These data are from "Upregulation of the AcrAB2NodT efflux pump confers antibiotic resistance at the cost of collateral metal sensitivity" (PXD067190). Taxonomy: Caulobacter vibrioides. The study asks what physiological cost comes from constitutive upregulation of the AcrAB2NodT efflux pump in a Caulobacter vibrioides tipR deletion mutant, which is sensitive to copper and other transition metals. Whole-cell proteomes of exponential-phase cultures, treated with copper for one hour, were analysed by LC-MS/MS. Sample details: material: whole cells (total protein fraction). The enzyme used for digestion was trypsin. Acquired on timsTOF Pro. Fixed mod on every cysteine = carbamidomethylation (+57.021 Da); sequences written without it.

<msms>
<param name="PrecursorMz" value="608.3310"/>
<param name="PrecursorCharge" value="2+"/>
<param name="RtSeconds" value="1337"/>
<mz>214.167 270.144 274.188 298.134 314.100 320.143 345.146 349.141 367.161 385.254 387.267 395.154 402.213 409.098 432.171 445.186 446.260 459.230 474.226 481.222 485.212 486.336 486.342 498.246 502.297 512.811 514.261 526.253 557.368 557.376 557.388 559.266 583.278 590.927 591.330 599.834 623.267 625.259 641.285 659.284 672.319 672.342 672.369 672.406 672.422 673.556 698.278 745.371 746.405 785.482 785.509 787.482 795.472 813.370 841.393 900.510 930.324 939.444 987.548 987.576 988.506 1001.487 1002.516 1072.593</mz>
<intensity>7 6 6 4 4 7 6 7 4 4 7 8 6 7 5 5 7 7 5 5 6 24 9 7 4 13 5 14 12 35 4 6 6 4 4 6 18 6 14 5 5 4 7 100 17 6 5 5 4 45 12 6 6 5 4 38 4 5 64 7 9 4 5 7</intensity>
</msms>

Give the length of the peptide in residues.
Its length is 11 residues.

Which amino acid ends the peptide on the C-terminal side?
R = arginine.

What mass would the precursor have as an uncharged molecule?
Multiplying (m/z − 1.00728) by 2 gives a neutral mass of 1214.647 Da.

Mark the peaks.
y6 672.406
y9 987.548
y7 785.482
y8 900.510
y5 557.376
b5-H2O 526.253
b6-H2O 641.285
y4 486.342
y3 387.267
y2 274.188
b6 659.284

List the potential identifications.
1. EVSDLDAVLVR: firm, 99%

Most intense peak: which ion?
Ion: y6. m/z: 672.406. Corresponds to the last 6 residues (DAVLVR), charge 1+.

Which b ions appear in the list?
b6.

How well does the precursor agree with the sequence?
Calculated m/z 608.3326 implies an error of -2.6 ppm.

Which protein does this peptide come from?
Peptidase, M16 family (CC_2638, Q9A531), residues 552 to 562.